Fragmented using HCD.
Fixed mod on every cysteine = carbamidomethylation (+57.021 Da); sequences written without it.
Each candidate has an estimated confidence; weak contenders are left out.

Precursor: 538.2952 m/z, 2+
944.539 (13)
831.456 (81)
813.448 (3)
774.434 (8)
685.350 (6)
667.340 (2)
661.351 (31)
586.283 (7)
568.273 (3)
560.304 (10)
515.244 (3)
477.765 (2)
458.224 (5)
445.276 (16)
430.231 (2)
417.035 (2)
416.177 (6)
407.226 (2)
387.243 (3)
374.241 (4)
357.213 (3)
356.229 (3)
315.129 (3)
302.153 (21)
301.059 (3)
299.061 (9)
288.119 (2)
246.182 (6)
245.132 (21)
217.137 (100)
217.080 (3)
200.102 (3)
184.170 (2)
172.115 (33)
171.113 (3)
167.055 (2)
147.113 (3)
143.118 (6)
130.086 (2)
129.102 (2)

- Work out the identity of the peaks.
  129.102 → y1-18
130.086 → y1-17
143.118 → internal LG-28
147.113 → y1
171.113 → internal LG
200.102 → internal AQ
217.080 → internal TD
217.137 → a2
245.132 → b2
246.182 → y2
288.119 → internal TDA
302.153 → b3
315.129 → internal DAQ
356.229 → y3-18
357.213 → y3-17
374.241 → y3
407.226 → y8-18^2
416.177 → internal TDAQ
445.276 → y4
560.304 → y5
661.351 → y6
774.434 → y7
813.448 → y8-18
831.456 → y8
944.539 → y9

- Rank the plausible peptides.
  MLGLTDAQVK (high)

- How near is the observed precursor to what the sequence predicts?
  The m/z should be 538.2944 in theory, so the error is +1.4 ppm.